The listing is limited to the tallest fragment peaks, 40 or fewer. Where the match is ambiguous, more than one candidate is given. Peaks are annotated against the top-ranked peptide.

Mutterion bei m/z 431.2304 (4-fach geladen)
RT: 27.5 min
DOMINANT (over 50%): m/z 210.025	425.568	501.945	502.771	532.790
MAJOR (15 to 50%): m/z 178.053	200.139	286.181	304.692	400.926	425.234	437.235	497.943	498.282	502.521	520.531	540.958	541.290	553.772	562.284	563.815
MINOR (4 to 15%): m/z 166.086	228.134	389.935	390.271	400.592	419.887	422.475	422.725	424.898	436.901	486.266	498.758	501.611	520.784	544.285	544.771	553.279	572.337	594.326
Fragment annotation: 166.086 y1+ +F, 304.692 y5++, 562.284 y9++, 497.943 y12+++ +RVI, 540.958 y13+++ +E, 486.266 b4+, 553.279 y9-H2O++, 553.772 y9-NH3++, 498.282 y12+++ M+1, 541.290 y13+++ M+1
Interpretation: TERVIQEEESKKVF (prob. 75%)
Observed mass: 1720.892 Da

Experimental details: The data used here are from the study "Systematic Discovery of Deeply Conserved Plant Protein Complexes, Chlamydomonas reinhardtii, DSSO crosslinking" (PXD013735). Sample from Chlamydomonas reinhardtii. The enzyme used for digestion was chymotrypsin. Acquired on Orbitrap Fusion Lumos with CID.